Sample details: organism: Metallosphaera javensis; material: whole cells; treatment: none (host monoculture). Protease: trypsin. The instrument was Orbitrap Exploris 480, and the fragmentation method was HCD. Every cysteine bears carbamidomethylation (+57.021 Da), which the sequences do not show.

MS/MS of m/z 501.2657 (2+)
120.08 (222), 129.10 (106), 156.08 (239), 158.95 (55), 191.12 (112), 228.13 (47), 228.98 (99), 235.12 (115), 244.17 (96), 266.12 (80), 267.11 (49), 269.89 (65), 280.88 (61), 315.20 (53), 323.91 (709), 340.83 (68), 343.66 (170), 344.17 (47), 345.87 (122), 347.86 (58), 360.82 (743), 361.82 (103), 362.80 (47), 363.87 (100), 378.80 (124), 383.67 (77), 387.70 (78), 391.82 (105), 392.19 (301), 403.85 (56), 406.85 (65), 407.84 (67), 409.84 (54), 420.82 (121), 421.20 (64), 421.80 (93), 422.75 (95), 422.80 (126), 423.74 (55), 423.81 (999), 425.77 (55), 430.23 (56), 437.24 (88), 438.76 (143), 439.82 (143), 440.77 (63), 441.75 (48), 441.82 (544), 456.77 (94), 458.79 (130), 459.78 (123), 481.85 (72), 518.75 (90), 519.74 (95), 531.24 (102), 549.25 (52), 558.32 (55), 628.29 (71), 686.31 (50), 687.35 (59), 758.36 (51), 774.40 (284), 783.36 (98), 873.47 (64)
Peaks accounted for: 774.40 [y7] | 129.10 [y1-H2O] | 244.17 [y2] | 437.24 [y8 2+] | 387.70 [y7 2+] | 873.47 [y8] | 430.23 [y4] | 558.32 [y5] | 315.20 [y3] | 758.36 [b8] | 344.17 [b7 2+] | 228.13 [b3]
Candidate: GAVSEKDAPK
Match confidence: fairly high
Alternative assignments: -
PTMs: none
Calculated monoisotopic mass: 1000.5189 Da
Matched intensity: 12%
Bonds covered: 6 of 9
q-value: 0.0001
Neutral mass: 1000.517 Da